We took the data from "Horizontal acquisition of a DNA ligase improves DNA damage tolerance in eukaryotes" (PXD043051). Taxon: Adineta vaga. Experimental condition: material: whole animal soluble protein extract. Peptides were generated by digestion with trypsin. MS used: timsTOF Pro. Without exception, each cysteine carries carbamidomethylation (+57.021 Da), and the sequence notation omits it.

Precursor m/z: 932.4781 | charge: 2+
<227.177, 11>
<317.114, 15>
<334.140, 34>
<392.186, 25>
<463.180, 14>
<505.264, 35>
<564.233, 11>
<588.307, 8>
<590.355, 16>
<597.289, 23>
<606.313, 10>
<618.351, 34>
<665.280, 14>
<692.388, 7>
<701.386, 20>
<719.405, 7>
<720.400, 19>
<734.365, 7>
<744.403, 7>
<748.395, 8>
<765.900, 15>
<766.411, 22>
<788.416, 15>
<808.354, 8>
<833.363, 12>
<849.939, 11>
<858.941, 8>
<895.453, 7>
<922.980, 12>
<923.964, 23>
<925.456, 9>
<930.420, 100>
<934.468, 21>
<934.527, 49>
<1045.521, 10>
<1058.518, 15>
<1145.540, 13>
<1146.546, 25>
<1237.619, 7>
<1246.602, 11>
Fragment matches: y(2)+ (334.140), y(3)+ (463.180), y(4)+ (564.233), y(5)+ (665.280), y(7)+ (833.363), y(8)+ (930.420), y(9)+ (1058.518), y(10)+ (1145.540), y(11)+ (1246.602), b(2)+ (227.177), b(4)+ (505.264), b(5)+ (618.351), b(6)+ (719.405), b(8)+ (934.527), b(13)++ (701.386), b(14)++ (765.900), b(15)++ (858.941), b(7)-H2O+ (788.416), b(13)-H2O++ (692.388), b(15)-H2O++ (849.939), a(5)+ (590.355), parent-NH3++ (923.964), int(LYD) (392.186), int(PPATTE) (597.289)
Peptide candidates:
- ILYDLTSKPPATTEWE - very strong
Chemical formula: C86H130N18O28
Intensity explained: 73%
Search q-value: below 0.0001
Measured neutral mass: 1862.942 Da